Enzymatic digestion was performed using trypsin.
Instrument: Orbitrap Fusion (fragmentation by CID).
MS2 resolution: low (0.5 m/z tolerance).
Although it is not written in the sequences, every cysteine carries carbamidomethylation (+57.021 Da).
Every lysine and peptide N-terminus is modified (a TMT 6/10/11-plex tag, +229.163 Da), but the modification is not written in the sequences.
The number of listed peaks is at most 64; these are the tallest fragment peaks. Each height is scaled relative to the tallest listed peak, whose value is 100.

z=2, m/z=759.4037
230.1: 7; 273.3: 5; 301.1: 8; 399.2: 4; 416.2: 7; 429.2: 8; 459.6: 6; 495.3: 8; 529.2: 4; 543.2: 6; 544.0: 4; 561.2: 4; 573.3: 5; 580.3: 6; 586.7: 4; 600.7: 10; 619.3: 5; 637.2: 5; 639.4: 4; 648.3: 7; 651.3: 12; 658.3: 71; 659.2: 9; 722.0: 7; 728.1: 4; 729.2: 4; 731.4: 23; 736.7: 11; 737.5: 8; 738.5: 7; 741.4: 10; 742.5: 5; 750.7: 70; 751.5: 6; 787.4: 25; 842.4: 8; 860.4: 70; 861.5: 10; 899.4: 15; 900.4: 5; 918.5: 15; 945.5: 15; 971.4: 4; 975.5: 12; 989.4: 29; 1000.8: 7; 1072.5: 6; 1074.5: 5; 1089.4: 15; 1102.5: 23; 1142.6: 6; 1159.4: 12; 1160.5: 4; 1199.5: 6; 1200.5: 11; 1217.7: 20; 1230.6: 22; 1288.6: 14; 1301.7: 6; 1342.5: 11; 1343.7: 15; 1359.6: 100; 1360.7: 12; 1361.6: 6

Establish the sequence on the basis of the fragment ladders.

Converting the precursor at m/z 759.4037 (2+) to neutral mass gives 1516.793 Da.

y ladder, starting at 19.018 for water plus a proton, read from the C-terminus:
y(n) 416.2: +397.2 = an open gap
y(n) 529.2: +113.0 = L/I
y(n) 731.4: +202.2 = possibly A + M, or D + S, or T + T (order not shown)
y(n) 860.4: +129.0 = E
y(n) 975.5: +115.1 = D
y(n) 1089.4: +113.9 = N
y(n) 1217.7: +128.3 = Q
From the end of the y ladder to the whole peptide (MH+): 300.1 = A with the terminal +229.16

b series read N-terminus first; origin at a proton (1.007):
b1 301.1: +300.1 = A with the terminal +229.16
b2 429.2: +128.1 = Q
b3 543.2: +114.0 = N
b4 658.3: +115.1 = D
b5 787.4: +129.1 = E
b6 918.5: +131.1 = M
b7 989.4: +70.9 = A
b8 1102.5: +113.1 = L/I
b9 1159.4: +56.9 = G
b10 1230.6: +71.2 = A
b11 1343.7: +113.1 = L/I
Step from the last b ion to MH+ less water: 156.1 = R

The match is the peptide AQNDEMALGALR. Its calculated mass is 1516.787 Da. Note that the steps do not separate L from I.

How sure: secure
Explained peaks: a1 (273.3), b1 (301.1), y4-NH3 (399.2), y4 (416.2), b2 (429.2), y5 (529.2), b3 (543.2), b4 (658.3), b4 iso1 (659.2), y7 (731.4), precursor-H2O^2 (750.7), b5 (787.4), y8-H2O (842.4), y8 (860.4), y8 iso1 (861.5), b6 (918.5), b7-H2O (971.4), y9 (975.5), b7 (989.4), y10-NH3 (1072.5), a8 (1074.5), y10 (1089.4), b8 (1102.5), b9-NH3 (1142.6), b9 (1159.4), b9 iso1 (1160.5), y11-H2O (1199.5), y11-NH3 (1200.5), y11 (1217.7), b10 (1230.6), b11 (1343.7)